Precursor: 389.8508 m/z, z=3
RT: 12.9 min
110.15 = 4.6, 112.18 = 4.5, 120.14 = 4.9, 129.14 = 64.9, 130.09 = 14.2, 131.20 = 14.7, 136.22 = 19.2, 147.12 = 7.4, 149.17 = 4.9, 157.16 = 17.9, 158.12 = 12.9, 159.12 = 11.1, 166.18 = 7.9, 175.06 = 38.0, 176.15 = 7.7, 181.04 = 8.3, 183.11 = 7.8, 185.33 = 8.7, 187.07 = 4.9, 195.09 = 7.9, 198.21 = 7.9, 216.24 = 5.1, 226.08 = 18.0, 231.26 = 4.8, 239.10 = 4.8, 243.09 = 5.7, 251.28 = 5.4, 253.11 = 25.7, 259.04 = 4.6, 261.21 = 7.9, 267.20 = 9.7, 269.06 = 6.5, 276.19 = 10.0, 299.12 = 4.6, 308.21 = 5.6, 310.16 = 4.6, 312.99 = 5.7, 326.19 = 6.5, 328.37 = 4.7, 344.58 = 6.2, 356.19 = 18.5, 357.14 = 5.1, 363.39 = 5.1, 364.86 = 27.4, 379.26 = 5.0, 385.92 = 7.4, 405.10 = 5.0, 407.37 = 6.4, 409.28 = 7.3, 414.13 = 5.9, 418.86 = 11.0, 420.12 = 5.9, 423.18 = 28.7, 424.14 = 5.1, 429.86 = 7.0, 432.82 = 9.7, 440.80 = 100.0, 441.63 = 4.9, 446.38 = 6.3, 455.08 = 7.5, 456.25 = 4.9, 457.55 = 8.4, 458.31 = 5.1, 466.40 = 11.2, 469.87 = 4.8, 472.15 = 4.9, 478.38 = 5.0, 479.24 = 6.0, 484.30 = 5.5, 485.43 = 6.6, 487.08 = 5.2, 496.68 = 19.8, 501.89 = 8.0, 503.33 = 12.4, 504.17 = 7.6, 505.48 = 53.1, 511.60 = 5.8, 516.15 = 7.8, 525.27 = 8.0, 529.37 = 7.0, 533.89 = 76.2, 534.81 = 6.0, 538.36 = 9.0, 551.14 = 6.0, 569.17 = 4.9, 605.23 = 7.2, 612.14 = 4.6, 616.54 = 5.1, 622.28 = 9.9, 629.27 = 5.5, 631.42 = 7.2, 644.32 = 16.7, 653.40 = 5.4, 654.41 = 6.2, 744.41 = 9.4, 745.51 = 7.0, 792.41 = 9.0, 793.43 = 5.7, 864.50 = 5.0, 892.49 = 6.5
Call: TGEARDDFTR - confident
Mods: none; Formula: C47H74N16O19; Monoisotopic mass: 1166.5316 Da; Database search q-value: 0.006
Assignments: {"120.14": "immonium F", "131.20": "a2", "157.16": "y1-H2O", "175.06": "y1", "276.19": "y2", "356.19": "y9³⁺", "423.18": "y3", "424.14": "y3 M+1", "440.80": "y7²⁺", "505.48": "y8²⁺", "533.89": "y9²⁺", "538.36": "y4", "653.40": "y5", "892.49": "b8"}

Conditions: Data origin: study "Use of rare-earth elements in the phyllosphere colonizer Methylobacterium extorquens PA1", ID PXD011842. Organism: Methylorubrum extorquens PA1. Sample details: strain: PA1; material: bacterial cells. Protein digestion was performed with trypsin. MS/MS on Orbitrap Fusion, fragmentation by HCD. The fragment scans are low resolution (about ±0.5 m/z).